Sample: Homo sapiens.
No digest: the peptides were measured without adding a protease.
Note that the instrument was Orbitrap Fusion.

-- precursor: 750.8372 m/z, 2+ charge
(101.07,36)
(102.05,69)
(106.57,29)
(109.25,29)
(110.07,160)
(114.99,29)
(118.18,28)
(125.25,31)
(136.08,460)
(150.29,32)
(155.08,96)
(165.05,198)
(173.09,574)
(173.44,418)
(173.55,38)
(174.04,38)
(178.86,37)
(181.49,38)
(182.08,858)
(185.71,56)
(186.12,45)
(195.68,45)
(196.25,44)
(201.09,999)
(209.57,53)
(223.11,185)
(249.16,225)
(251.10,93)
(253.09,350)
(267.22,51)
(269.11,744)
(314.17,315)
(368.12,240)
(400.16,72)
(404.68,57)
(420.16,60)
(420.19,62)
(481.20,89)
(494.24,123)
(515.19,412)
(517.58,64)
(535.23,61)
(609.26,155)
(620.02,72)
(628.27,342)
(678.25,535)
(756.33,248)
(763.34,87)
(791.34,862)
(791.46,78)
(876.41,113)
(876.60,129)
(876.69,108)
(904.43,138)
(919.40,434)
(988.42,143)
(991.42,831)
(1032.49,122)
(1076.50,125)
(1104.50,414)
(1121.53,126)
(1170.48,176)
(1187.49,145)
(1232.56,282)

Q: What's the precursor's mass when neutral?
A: With 1.00728 as the proton mass, (m/z − 1.00728) × 2 = 1499.660 Da.

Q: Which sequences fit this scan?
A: AEIYFDHDLQSY
Assignment confidence: very strong, 99%

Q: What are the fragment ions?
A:
m/z 101.07: Imm-Q
m/z 102.05: Imm-E
m/z 110.07: Imm-H
m/z 136.08: Imm-Y
m/z 173.09: a2
m/z 182.08: y1
m/z 201.09: b2
m/z 251.10: y2-H2O
m/z 253.09: internal DH
m/z 269.11: y2
m/z 314.17: b3
m/z 368.12: internal DHD
m/z 400.16: internal FDH
m/z 481.20: internal DHDL
m/z 494.24: internal HDLQ
m/z 515.19: internal FDHD
m/z 991.42: b8
m/z 1076.50: a9
m/z 1104.50: b9
m/z 1170.48: y9-NH3
m/z 1187.49: y9
m/z 1232.56: b10